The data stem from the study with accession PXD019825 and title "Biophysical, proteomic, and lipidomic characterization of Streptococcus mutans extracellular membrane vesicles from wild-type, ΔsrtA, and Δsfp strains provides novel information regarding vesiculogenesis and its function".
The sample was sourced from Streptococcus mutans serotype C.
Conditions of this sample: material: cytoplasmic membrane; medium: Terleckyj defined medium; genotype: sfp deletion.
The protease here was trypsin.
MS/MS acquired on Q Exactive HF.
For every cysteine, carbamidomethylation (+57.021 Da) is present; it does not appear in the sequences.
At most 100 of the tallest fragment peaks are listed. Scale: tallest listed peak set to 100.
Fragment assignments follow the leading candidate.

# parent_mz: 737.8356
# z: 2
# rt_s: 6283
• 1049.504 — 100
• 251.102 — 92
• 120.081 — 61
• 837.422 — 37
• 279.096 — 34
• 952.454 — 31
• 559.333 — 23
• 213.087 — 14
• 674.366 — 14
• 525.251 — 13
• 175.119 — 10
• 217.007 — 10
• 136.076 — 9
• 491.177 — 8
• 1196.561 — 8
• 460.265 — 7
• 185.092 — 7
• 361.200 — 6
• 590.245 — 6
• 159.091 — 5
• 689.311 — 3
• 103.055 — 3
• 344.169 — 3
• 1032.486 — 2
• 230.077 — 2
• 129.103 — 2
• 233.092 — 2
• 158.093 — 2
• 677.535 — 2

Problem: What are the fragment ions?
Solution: 175.12 y1+; 361.20 y2+; 460.27 y3+; 559.33 y4+; 674.37 y5+; 837.42 y6+; 952.45 y7+; 1049.50 y8+; 525.25 y8++; 1196.56 y9+; 279.10 b2+; 158.09 y1-NH3+; 344.17 y2-NH3+; 1032.49 y8-NH3+; 251.10 a2+; 185.09 internal PD-CO; 213.09 internal PD; 491.18 internal PDYD; 590.25 internal PDYDV; 689.31 internal PDYDVV; 120.08 Imm-F; 136.08 Imm-Y; 159.09 Imm-W

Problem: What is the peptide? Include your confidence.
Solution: DYFPDYDVVWR
Est. probability: 99%

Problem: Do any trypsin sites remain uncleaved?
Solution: No.

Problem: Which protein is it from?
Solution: Exodeoxyribonuclease (smnA, Q9AIV4), residues 62 to 72; number of other genes with the same peptide: 1.

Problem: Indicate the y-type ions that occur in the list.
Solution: y1, y2, y3, y4, y5, y6, y7, y8 and y9.

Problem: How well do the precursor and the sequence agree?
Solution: Theory gives m/z 737.8355; the error is then +0.1 ppm.